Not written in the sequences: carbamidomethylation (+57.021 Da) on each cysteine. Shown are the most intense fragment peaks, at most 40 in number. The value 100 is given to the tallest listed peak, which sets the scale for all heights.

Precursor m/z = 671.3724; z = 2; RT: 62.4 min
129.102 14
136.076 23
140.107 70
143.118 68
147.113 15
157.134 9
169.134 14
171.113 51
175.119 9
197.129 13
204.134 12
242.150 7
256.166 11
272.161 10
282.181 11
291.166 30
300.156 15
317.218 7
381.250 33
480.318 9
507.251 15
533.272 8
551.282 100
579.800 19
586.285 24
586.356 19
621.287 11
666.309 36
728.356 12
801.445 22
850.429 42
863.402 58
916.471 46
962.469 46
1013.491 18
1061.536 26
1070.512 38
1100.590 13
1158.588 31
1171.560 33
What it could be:
* GLAK[+56.0262]DTNPTAAVK [probable]
Modifications: propionylation on K4 | Precursor error: +0.2 ppm | Matched intensity: 25% | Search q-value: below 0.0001 | Protein: Hexokinase HKDC1 (HKDC1, Q2TB90) | Organism: Homo sapiens | Observed mass: 1340.730 Da | Residues the ladder does not order: G1-L2, T6-N7, P8-A10, A11-V12
Fragment assignments: y1-H2O at 129.102, a2 at 143.118, y1 at 147.113, b2 at 171.113, b3 at 242.150, y3 at 317.218, y6 at 586.356, y8 at 801.445, y9 at 916.471, y10 at 1100.590

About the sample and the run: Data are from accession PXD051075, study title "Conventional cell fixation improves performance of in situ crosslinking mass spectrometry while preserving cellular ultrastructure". Organisms in this study: Escherichia coli and Homo sapiens. Sample conditions: strain: A549; material: cells; treatment: 4% formaldehyde fixation; dose: 1 mM labeling reagent; time: 30 min labeling; medium: Ham's F-12K with 10% FBS. Cleaved with trypsin. Data were collected with HCD fragmentation on Orbitrap Eclipse.